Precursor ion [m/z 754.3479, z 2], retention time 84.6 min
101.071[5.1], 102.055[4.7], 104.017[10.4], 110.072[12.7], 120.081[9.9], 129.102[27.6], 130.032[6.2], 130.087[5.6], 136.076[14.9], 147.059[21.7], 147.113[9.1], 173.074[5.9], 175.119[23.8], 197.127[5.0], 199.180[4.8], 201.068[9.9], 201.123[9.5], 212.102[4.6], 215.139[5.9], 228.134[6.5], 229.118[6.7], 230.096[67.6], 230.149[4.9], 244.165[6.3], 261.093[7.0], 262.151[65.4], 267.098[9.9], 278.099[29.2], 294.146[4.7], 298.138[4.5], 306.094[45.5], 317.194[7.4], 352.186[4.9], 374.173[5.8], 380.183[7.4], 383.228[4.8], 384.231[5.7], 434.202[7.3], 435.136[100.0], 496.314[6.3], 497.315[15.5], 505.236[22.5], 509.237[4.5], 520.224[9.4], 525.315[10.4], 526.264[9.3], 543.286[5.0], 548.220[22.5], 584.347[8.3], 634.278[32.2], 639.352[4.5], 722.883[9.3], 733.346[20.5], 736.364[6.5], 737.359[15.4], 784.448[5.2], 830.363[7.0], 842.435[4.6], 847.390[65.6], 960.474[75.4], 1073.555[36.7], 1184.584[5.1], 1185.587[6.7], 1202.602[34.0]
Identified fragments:
mz,ion
175.119,y1 +R
262.151,y2 +S
434.202,y4 +GD
505.236,y5 +A
634.278,y6 +E
733.346,y7 +V
847.390,y8 +N
960.474,y9 +I
1073.555,y10 +I
1202.602,y11 +E
306.094,b2 +C[Propionamide]M
435.136,b3 +E
548.220,b4 +I
830.363,y8-NH3
1184.584,y11-H2O
147.059,a1
278.099,a2
520.224,a4
201.123,VE-CO internal
228.134,IN internal
229.118,VE internal
374.173,MEI internal
102.055,imm(E)
1185.587,y11-H2O M+1
ID: C[Propionamide]MEIINVEAGDSR
Certainty: likely, 75%
Close rivals: something else (long shot, 25%)
Observed mass: 1506.681 Da

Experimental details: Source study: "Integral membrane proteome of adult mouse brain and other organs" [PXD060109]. Species of origin: Mus musculus. Label-free quantitative proteomics of integral membrane fractions from brain and other organs of adult wild-type mice, used to compare the abundance of calcium transport systems (PMCA, NCX, SERCA) across tissues. There is one run per tissue. Sample details: genotype: wild type; material: intestine; extract: integral membrane fraction (carbonate-extracted); time: adult. Protease used: trypsin.